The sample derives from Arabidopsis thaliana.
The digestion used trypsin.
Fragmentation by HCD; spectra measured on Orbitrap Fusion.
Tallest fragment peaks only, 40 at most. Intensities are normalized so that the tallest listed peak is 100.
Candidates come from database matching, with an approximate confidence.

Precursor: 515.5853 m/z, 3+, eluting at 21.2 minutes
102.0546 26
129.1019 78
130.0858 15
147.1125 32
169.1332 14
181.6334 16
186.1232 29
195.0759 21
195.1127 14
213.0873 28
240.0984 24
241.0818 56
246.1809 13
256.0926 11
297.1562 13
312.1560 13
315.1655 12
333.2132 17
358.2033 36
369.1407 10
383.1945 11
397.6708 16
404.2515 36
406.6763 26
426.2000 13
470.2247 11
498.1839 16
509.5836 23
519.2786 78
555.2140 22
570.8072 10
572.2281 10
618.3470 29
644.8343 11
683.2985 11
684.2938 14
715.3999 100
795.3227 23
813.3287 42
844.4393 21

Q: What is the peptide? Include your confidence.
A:
1. QEEEGKEPVDASVK (0.99)

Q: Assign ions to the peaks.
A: y1 +K (147.1125) | y2 +V (246.1809) | y3 +S (333.2132) | y4 +A (404.2515) | y5 +D (519.2786) | y6 +V (618.3470) | y7 +P (715.3999) | y7 2+ (358.2033) | y8 +E (844.4393) | y1-H2O (129.1019) | y1-NH3 (130.0858) | b2-H2O (240.0984) | b2-NH3 (241.0818) | b3-H2O (369.1407) | b4-H2O (498.1839) | b6-H2O (683.2985) | b7-NH3 (813.3287) | b7-H2O 2+ (406.6763) | precursor-H2O 3+ (509.5836) | int. GK (186.1232) | int. EGK-H2O (297.1562) | int. PVD (312.1560) | int. EGK (315.1655) | int. PVDA (383.1945) | int. PVDAS (470.2247) | immonium E (102.0546)

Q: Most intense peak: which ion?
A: m/z 715.3999: y7, the last 7 residues (PVDASVK), charge 1+.

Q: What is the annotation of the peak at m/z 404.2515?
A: It is y4 at m/z 404.2515: the last 4 residues (ASVK), charge 1+.

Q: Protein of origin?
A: Nucleolar protein 56 (At1g56110, A0A178WNA8), residues 433 to 446.

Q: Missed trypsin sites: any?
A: Count: 1. Location: after K6.